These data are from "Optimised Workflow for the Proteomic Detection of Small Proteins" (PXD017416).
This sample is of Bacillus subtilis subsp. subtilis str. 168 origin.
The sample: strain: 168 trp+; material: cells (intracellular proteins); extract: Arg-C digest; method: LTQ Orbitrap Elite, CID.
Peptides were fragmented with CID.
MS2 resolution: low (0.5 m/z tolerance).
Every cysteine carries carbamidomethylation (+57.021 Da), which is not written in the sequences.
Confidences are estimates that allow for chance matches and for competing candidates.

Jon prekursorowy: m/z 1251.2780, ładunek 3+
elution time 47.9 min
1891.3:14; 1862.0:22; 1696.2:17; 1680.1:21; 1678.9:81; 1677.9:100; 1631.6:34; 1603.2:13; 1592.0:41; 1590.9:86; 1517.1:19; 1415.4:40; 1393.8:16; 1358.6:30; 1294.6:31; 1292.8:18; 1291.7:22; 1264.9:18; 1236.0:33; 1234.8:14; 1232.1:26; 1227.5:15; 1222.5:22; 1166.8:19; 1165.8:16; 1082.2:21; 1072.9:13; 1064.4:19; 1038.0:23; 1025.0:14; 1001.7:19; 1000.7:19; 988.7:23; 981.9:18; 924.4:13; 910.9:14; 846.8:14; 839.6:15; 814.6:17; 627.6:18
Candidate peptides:
1. VYVEGSSSDIQVPMREIALSPTTGSFGEEENAPVR (0.90)
Formula: C161H255N43O58S
Theoretical neutral mass: 3750.8047 Da
Precursor mass error: +2.0 ppm
Intensity explained: 68%
Protein: Phosphomethylpyrimidine synthase (thiC, P45740)
Protein positions: 23-57
Protein's organism: Bacillus subtilis
Neutral mass: 3750.812 Da
Residues whose order the peaks leave open: V1-V3, S6-I10, P13-I17, P21-T23, S25-F26, G27-E28, E29-R35
Peak assignments:
- y7, 814.6
- y16++, 839.6
- b18++, 981.9
- y9, 1000.7
- b19++, 1038.0
- b20-H2O++, 1072.9
- b11, 1165.8
- b23-H2O++, 1222.5
- y11, 1234.8
- y23-H2O++, 1236.0
- b12, 1264.9
- y12, 1291.7
- y12 iso1, 1292.8
- y24++, 1294.6
- y25++, 1358.6
- y15, 1590.9
- y15 iso1, 1592.0
- y30++, 1603.2
- y31++, 1631.6
- y16, 1677.9
- y16 iso1, 1678.9
- y32++, 1696.2
- y18, 1862.0